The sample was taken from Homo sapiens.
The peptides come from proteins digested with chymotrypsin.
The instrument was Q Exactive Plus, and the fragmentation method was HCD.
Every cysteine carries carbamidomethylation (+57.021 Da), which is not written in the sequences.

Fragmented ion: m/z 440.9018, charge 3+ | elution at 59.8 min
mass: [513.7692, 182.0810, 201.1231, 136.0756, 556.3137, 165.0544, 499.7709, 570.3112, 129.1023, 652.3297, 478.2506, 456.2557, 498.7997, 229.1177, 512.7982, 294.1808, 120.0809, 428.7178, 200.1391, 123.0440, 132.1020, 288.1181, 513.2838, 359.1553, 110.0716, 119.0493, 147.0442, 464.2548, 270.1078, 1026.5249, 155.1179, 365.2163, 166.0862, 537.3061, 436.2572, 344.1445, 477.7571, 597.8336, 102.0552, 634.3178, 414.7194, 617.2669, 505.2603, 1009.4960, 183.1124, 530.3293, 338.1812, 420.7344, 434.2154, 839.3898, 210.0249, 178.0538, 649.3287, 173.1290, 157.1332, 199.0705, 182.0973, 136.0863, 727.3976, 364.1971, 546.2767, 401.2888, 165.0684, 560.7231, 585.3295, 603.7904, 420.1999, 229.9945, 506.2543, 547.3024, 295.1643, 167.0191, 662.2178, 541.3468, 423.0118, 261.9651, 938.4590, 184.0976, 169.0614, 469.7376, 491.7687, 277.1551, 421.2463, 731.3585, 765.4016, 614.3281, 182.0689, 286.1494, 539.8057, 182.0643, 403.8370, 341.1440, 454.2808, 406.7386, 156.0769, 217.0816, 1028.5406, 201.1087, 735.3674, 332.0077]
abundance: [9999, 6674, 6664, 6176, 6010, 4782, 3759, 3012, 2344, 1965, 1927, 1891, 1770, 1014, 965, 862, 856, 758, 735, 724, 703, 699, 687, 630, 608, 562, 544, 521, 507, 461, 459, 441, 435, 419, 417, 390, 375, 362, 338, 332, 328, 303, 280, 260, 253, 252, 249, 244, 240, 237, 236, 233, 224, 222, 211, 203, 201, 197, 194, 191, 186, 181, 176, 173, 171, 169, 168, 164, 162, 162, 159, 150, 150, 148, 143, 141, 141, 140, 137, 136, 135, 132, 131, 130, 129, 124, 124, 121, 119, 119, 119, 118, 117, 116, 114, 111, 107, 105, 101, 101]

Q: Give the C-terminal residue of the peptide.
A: Y (tyrosine).

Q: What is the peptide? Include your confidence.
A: DLRADREVAIY (firm)

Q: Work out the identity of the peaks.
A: 102.0552 [Imm-E], 136.0756 [Imm-Y], 182.0810 [y1], 201.1231 [a2], 229.1177 [b2], 277.1551 [y2-H2O], 286.1494 [internal-RE], 295.1643 [y2], 364.1971 [b6^2+], 420.1999 [b7-NH3^2+], 428.7178 [b7^2+], 456.2557 [b4], 469.7376 [b8-NH3^2+], 478.2506 [b8^2+], 505.2603 [b9-NH3^2+], 513.7692 [b9^2+], 570.3112 [b10^2+], 938.4590 [b8-NH3], 1009.4960 [b9-NH3], 1026.5249 [b9]